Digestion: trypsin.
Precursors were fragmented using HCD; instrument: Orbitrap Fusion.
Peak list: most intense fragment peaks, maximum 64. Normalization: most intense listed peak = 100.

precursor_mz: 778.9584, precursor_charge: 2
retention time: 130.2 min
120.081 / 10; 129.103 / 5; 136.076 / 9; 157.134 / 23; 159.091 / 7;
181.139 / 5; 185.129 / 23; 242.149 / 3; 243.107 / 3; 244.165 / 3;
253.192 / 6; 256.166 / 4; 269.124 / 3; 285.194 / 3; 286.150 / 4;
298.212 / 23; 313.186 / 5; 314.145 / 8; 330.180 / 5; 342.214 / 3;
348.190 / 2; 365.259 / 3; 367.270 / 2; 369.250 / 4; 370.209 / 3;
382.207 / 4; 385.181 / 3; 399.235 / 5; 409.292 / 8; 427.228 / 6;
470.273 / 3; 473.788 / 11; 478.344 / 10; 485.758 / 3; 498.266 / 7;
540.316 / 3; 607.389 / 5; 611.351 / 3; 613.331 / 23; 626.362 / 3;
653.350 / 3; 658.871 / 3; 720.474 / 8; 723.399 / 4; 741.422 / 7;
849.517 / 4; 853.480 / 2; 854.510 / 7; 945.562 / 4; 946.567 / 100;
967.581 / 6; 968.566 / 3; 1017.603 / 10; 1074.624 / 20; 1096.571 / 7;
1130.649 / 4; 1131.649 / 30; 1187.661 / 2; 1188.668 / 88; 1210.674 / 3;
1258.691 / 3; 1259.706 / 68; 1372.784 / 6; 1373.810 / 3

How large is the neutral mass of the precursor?
1555.902 Da, found by subtracting 1.00728 from the m/z and multiplying the difference by 2.

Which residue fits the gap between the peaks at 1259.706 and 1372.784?
The spacing of 113.078 matches leucine or isoleucine (L/I), whose residue mass is 113.084.

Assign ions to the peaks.
181.14 y(1) +R[Label:13C(6)], 365.26 y(3) +AL, 478.34 y(4) +L, 607.39 y(5) +E, 720.47 y(6) +I, 849.52 y(7) +E, 946.57 y(8) +P, 473.79 y(8)^2, 1017.60 y(9) +A, 1074.62 y(10) +G, 1131.65 y(11) +G, 1188.67 y(12) +G, 1259.71 y(13) +A, 1372.78 y(14) +I, 185.13 b(2) +AL, 298.21 b(3) +I, 369.25 b(4) +A, 540.32 b(7) +GGG, 611.35 b(8) +A, 157.13 a(2), 242.15 int. IAG, 243.11 int. AGGG, 653.35 int. PEIELA

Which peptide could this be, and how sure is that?
ALIAGGGAPEIELALR[Label:13C(6)], 0.99

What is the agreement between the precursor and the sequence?
Calculated m/z 778.9587 implies an error of -0.4 ppm.

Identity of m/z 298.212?
m/z 298.212 is due to b(3), that is, the first 3 residues (ALI), charge 1+.

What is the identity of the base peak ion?
It is y(8) at m/z 946.567: the last 8 residues (PEIELALR), charge 1+.

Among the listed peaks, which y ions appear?
y1, y3, y4, y5, y6, y7, y8, y9, y10, y11, y12, y13 and y14.